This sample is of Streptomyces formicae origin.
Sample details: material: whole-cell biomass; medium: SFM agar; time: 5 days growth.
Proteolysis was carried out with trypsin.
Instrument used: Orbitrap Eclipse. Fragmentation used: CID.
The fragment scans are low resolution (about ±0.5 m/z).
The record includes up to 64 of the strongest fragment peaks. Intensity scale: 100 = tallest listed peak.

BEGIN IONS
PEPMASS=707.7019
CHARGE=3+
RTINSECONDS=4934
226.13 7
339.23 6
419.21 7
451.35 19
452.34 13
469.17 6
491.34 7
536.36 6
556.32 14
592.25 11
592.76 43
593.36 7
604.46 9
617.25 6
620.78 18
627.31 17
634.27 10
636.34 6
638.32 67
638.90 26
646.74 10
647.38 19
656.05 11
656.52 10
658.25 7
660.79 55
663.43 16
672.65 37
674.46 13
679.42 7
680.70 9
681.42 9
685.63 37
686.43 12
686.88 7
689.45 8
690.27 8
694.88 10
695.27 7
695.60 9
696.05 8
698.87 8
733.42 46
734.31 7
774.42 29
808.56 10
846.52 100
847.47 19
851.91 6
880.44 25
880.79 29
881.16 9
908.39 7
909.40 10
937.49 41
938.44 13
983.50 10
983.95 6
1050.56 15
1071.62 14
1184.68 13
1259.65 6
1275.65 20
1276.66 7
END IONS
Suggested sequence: [TMTpro]-EGIELPQIYFAHERD
Probability: 99%
Modifications: a TMTpro tag on the N-terminus
Elemental formula: C90[13C]7H146N22[15N]2O29
Error: -1.1 ppm
Bond coverage: 11 of 14
Protein: Sulfate adenylyltransferase subunit 2 (KY5_6343c, A0A291QI17)
Protein positions: 210-224
Species: Streptomyces formicae
Precursor neutral mass: 2120.084 Da
Residues whose order the peaks leave open: E1-G2, P6-Q7, E13-R14
Fragment matches: 419.21 y3 | 469.17 y7^2 | 491.34 b2 | 536.36 b7^2 | 556.32 y4 | 592.76 b8^2 | 604.46 b3 | 627.31 y5 | 638.32 y10^2 | 663.43 b14^3 | 674.46 b9^2 | 694.88 y11^2 | 733.42 b4 | 734.31 b4 13C | 774.42 y6 | 846.52 b5 | 847.47 b5 13C | 851.91 b12^2 | 937.49 y7 | 938.44 y7 13C | 1050.56 y8 | 1071.62 b7 | 1184.68 b8 | 1275.65 y10 | 1276.66 y10 13C